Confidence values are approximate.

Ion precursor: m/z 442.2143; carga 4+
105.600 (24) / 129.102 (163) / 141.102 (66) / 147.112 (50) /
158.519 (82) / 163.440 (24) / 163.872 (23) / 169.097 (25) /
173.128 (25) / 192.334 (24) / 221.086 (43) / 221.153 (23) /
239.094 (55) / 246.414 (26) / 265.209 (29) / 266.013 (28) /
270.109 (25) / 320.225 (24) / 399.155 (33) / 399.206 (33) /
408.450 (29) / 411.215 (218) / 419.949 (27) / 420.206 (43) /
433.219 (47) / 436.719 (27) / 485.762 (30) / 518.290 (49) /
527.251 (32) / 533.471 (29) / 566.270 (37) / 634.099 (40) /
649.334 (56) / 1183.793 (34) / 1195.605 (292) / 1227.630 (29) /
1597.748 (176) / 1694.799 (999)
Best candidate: APGDETPEKADHGGISGK, probable
PTMs: none; Elemental formula: C73H116N22O29; Monoisotopic mass: 1764.8279 Da; Error: +0.1 ppm; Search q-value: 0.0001; Protein match: Uncharacterized tRNA/rRNA methyltransferase YfiF (yfiF, P0AGJ6); Taxon: Escherichia coli; Order not fixed by the main ion series: G3-T6, P7-H12, G13-G17
Ion assignments: y17 (1694.799), y12 (1195.605), y16 (1597.748), y1-H2O (129.102), a2 (141.102), y1 (147.112), y6 (518.290), y12³⁺ (399.206), internal PGD (270.109), b2 (169.097)

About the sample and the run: organism=Escherichia coli. Recorded for this sample: strain: chi1488 (minicell-producing); material: minicells (cell poles); extract: anti-GFP pull-down of MS2-GFP-bound RNA, on-bead tryptic digest. The proteins underwent trypsin digestion. These spectra were measured on Q Exactive Plus. Processing: isotope clusters collapsed and converted to charge 1; other peaks left as measured.